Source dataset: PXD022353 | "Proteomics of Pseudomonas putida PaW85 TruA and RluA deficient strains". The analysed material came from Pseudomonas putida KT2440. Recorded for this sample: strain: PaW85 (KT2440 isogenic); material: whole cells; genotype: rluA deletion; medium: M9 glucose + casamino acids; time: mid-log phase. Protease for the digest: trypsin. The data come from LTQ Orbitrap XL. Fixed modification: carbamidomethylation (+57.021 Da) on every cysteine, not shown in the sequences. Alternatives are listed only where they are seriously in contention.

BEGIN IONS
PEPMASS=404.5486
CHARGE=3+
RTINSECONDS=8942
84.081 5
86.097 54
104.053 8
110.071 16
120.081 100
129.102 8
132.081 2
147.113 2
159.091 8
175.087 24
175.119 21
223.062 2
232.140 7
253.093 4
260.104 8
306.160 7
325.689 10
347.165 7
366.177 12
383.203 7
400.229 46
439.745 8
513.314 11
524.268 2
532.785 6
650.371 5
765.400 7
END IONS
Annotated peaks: 175.12 is y1; 400.23 is y3; 513.31 is y4; 650.37 is y5; 325.69 is y5^2+; 765.40 is y6; 383.20 is y6^2+; 439.75 is y7^2+; 532.79 is y8^2+; 524.27 is y8-NH3^2+; 306.16 is a2; 253.09 is internal-DH; 366.18 is internal-LDH; 86.10 is Imm-L/I; 110.07 is Imm-H; 120.08 is Imm-F; 159.09 is Imm-W
Peptide: FWLDHLPQR
Probability: 99%
Modifications: none | Chemical formula: C58H82N16O13 | Theoretical neutral mass: 1210.6247 Da | Error: -0.6 ppm | Bond coverage: 7 of 8 | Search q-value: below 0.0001 | Protein: Purine nucleotidase (yrfG, Q88R75) | Protein positions: 29-37 | Observed mass: 1210.624 Da | Order not fixed by the main ion series: P7-Q8